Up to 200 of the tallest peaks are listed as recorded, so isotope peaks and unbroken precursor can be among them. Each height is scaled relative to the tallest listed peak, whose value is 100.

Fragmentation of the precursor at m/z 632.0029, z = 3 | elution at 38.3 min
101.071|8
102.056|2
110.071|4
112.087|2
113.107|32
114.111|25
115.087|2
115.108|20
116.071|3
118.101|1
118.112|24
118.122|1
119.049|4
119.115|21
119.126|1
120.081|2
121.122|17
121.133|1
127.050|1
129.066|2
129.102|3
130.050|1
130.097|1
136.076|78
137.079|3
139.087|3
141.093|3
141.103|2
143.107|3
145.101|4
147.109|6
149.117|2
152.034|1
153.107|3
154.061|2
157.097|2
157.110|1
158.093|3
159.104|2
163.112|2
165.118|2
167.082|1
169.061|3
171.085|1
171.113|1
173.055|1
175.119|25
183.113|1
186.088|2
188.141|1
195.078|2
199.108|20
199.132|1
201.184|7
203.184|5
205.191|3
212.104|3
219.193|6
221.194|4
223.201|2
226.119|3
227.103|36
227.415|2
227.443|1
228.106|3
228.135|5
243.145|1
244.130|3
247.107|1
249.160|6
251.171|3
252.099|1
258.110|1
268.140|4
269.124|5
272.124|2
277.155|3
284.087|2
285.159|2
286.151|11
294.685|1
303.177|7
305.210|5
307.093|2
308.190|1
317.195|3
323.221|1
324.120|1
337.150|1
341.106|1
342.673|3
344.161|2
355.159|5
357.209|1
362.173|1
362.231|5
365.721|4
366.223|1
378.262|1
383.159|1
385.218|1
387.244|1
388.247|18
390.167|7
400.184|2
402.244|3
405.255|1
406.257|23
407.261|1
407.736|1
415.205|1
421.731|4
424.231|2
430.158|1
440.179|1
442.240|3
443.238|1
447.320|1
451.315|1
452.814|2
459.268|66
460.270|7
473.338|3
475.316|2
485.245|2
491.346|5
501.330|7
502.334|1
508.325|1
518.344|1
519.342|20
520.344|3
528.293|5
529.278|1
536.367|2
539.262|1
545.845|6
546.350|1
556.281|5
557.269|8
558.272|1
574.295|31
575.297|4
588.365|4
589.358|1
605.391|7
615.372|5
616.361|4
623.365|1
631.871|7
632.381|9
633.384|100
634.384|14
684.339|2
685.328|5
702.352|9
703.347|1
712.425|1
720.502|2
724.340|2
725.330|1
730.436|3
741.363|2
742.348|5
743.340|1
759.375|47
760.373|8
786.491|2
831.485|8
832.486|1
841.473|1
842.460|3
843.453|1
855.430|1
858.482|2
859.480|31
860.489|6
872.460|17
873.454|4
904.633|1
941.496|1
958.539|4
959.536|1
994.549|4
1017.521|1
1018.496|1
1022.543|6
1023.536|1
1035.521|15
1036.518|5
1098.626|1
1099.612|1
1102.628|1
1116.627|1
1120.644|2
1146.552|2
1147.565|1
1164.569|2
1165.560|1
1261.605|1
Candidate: [+304.2054]-TLNPEYLGQDGVQR
Reliability: 99%
Runners-up: none found
Mods: an iTRAQ 8-plex tag on the N-terminus
Chemical formula: C75[13C]7H132N23[15N]O27
Error: -1.6 ppm
Intensity explained: 67%
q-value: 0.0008
Annotation:
| m/z | ion |
|---|---|
| 101.071 | Imm-Q |
| 102.056 | Imm-E |
| 112.087 | Imm-R-NH3 |
| 113.107 | reporter |
| 114.111 | reporter |
| 115.108 | reporter |
| 118.112 | reporter |
| 118.122 | reporter |
| 119.115 | reporter |
| 121.122 | reporter |
| 129.102 | internal GV-CO |
| 136.076 | Imm-Y |
| 137.079 | Imm-Y isotope |
| 157.097 | internal GV |
| 157.110 | y1-H2O |
| 158.093 | y1-NH3 |
| 171.113 | internal LG |
| 173.055 | internal DG |
| 175.119 | y1 |
| 186.088 | internal GQ |
| 199.108 | internal PE-CO |
| 212.104 | internal NP |
| 227.103 | internal PE |
| 228.106 | internal PE isotope |
| 228.135 | internal LN |
| 249.160 | internal YL-CO |
| 272.124 | internal DGV |
| 277.155 | internal YL |
| 286.151 | y2-NH3 |
| 303.177 | y2 |
| 342.673 | y6-H2O^2 |
| 378.262 | a1 |
| 385.218 | y3-NH3 |
| 390.167 | internal PEY |
| 400.184 | internal QDGV |
| 402.244 | y3 |
| 406.257 | b1 |
| 407.261 | b1 isotope |
| 442.240 | y4-NH3 |
| 459.268 | y4 |
| 460.270 | y4 isotope |
| 491.346 | a2 |
| 501.330 | b2-H2O |
| 502.334 | b2-H2O isotope |
| 519.342 | b2 |
| 520.344 | b2 isotope |
| 556.281 | y5-H2O |
| 557.269 | y5-NH3 |
| 558.272 | y5-NH3 isotope |
| 574.295 | y5 |
| 575.297 | y5 isotope |
| 605.391 | a3 |
| 615.372 | b3-H2O |
| 616.361 | b3-NH3 |
| 684.339 | y6-H2O |
| 685.328 | y6-NH3 |
| 702.352 | y6 |
| 712.425 | b4-H2O |
| 730.436 | b4 |
| 741.363 | y7-H2O |
| 742.348 | y7-NH3 |
| 759.375 | y7 |
| 760.373 | y7 isotope |
| 831.485 | a5 |
| 832.486 | a5 isotope |
| 841.473 | b5-H2O |
| 842.460 | b5-NH3 |
| 855.430 | y8-NH3 |
| 859.480 | b5 |
| 860.489 | b5 isotope |
| 872.460 | y8 |
| 994.549 | a6 |
| 1017.521 | y9-H2O |
| 1018.496 | y9-NH3 |
| 1022.543 | b6 |
| 1035.521 | y9 |
| 1036.518 | y9 isotope |
| 1146.552 | y10-H2O |
| 1147.565 | y10-H2O isotope |
| 1164.569 | y10 |
| 1261.605 | y11 |

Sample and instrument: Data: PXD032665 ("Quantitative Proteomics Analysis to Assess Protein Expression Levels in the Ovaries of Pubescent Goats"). Sampled organism(s): Capra hircus. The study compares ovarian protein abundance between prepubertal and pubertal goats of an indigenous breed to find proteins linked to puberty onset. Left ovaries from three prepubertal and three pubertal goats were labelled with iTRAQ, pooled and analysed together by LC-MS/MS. The sample: strain: Anhui white goat; material: ovary; itraq mix: prepubertal and pubertal ovaries. Protease for the digest: trypsin. Tandem mass spectra were obtained on Q Exactive HF.